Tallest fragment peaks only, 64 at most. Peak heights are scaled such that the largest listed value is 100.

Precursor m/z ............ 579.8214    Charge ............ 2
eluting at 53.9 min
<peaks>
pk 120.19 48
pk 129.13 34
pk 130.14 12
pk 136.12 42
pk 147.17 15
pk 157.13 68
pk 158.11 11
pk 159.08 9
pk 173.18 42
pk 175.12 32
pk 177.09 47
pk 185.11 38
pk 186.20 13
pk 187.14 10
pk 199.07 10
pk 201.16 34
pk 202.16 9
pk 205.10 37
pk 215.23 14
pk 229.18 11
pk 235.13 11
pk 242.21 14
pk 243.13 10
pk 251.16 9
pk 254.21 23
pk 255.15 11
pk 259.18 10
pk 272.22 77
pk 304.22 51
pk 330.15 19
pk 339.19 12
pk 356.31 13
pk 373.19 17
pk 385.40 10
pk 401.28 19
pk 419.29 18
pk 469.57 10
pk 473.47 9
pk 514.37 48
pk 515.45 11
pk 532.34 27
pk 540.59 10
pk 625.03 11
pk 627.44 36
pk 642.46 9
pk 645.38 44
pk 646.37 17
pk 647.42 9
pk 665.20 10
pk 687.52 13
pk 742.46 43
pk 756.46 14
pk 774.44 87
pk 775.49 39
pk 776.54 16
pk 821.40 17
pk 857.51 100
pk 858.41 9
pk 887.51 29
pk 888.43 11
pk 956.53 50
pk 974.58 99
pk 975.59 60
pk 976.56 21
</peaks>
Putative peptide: ALSIELLDER
Estimated probability: 99%
Not ruled out: n/a
Error: -0.8 ppm; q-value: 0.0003; Precursor neutral mass: 1157.628 Da; Order not shown by the fragments: A1-L2
Matched peaks: {"157.13": "a2 or y1-H2O", "175.12": "y1", "185.11": "b2", "254.21": "b3-H2O", "272.22": "b3", "304.22": "y2", "385.40": "b4", "419.29": "y3", "514.37": "b5", "515.45": "b5 iso1", "532.34": "y4", "627.44": "b6", "645.38": "y5", "646.37": "y5 iso1", "756.46": "y6-H2O", "774.44": "y6", "775.49": "y6 iso1", "887.51": "y7", "888.43": "y7 iso1", "974.58": "y8", "975.59": "y8 iso1"}

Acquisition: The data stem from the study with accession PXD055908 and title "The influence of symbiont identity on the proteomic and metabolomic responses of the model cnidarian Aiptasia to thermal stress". Biological source: Exaiptasia diaphana. Conditions of this sample: material: host tissue fraction (symbionts removed). The digest was prepared with trypsin. Which instrument and fragmentation? Orbitrap Fusion Lumos and HCD. Fragment tolerance: 0.5 m/z.